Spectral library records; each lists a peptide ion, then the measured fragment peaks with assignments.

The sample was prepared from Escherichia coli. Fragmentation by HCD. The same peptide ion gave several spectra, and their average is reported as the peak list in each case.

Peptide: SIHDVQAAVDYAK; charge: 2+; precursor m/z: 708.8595
110.072|100 (immonium H)
124.415|17
124.421|12
124.428|20
124.436|9
124.439|12
124.445|17
124.453|29
124.460|21
124.465|19
124.472|20
124.479|24
124.511|4
129.102|36 (y(1)-H2O)
130.086|21 (y(1)-NH3)
136.076|37 (immonium Y)
138.066|3
147.113|34 (y(1))
173.128|36 (a(2))
175.119|4
179.048|10
181.108|4
200.139|5 (y(2)-H2O)
201.123|8 (b(2))
213.087|9
218.150|29 (y(2))
228.134|3 (internal-VQ)
251.150|3 (internal-IH)
253.093|44 (internal-HD)
276.101|35
279.098|3 (internal-DY)
300.119|3
301.772|14
301.794|20
320.172|27 (b(3)-H2O)
334.151|4
338.182|35 (b(3))
352.161|11 (internal-HDV)
381.213|26 (y(3))
453.209|40 (b(4))
480.219|7 (internal-HDVQ)
481.192|16
496.240|20 (y(4))
497.889|6
552.277|14 (b(5))
595.309|11 (y(5))
608.800|17 (y(11)^2+)
622.293|6
666.346|11 (y(6))
680.335|7 (b(6))
718.372|12
737.383|16 (y(7))
751.371|7 (b(7))
822.409|9 (b(8))
836.390|13
848.414|10 (y(8)-NH3)
865.442|16 (y(8))
921.481|3 (b(9))
964.509|21 (y(9))
1036.505|10 (b(10))
1079.535|39 (y(10))
1140.565|3
1199.560|3 (b(11))
1216.593|7 (y(11))
Est. probability: 99%